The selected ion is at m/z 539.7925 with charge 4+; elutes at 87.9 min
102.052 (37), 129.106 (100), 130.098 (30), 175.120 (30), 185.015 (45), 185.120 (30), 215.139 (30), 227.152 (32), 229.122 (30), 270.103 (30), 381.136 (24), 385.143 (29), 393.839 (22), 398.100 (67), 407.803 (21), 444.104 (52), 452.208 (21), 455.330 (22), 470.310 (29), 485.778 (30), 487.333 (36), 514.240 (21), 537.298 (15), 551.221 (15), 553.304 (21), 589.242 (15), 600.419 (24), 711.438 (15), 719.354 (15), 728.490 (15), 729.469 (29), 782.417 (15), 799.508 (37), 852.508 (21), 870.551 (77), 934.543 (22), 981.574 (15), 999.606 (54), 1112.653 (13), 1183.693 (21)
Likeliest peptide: GVDATDSVEVALEAAQLLAKR (prob. 90%)
Elemental formula: C92H158N26O33
Intensity explained: 29%
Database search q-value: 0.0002
Taxon: Corynebacterium glutamicum
Observed mass: 2155.141 Da
Order not fixed by the main ion series: G1-V10, A11-L12, L18-K20
Peak identities: 175.12: y_1 | 470.31: y_4-NH3 | 487.33: y_4 | 600.42: y_5 | 711.44: y_6-NH3 | 728.49: y_6 | 799.51: y_7 | 870.55: y_8 | 981.57: y_9-H2O | 999.61: y_9 | 1183.69: y_11

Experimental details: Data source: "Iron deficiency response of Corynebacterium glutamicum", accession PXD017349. This sample is of Corynebacterium glutamicum ATCC 13032 origin. The sample: strain: ATCC 13032; genotype: wild type; material: cells; medium: glucose minimal medium; time: late exponential phase; treatment: regular iron; dose: 36 µM iron. The digestion used trypsin. Mass spectrometer: TripleTOF 6600.